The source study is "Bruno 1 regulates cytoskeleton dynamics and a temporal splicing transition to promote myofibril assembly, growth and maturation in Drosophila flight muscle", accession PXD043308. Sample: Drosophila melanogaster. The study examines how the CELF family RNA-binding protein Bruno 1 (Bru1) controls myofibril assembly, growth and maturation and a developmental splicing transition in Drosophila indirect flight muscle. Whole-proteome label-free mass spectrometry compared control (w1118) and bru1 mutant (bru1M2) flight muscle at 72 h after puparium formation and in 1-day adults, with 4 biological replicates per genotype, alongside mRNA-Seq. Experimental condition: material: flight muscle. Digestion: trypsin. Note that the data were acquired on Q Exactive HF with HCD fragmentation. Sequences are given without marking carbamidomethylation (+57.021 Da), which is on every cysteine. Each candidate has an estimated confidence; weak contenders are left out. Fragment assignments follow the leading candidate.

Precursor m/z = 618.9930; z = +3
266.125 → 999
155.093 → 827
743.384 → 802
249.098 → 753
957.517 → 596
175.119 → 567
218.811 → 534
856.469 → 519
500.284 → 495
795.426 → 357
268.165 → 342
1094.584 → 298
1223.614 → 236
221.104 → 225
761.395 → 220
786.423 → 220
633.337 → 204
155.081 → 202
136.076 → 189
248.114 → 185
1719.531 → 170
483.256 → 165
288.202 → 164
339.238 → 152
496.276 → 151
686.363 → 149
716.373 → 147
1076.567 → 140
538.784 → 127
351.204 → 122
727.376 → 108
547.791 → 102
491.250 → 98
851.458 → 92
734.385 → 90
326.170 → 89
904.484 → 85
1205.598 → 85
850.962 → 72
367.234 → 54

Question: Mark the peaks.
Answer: b2 at 266.125, y6 at 743.384, b2-NH3 at 249.098, y8 at 957.517, y1 at 175.119, y7 at 856.469, y4 at 500.284, y14++ at 795.426, int(PGL) at 268.165, y9 at 1094.584, y10 at 1223.614, b7 at 761.395, y14-H2O++ at 786.423, int(PGLVEH) at 633.337, int(PG) at 155.081, b2-H2O at 248.114, y4-NH3 at 483.256, int(PGLVE) at 496.276, y5 at 686.363, y9-H2O at 1076.567, y9-H2O++ at 538.784, y9++ at 547.791, b9-H2O++ at 491.250, int(PLD) at 326.170, y10-H2O at 1205.598, int(PGLV) at 367.234

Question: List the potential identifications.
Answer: HQPGLVEHTIGWPLDR - very high

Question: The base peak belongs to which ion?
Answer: Assignment for m/z 266.125: b2, i.e. the first 2 residues (HQ), charge 1+.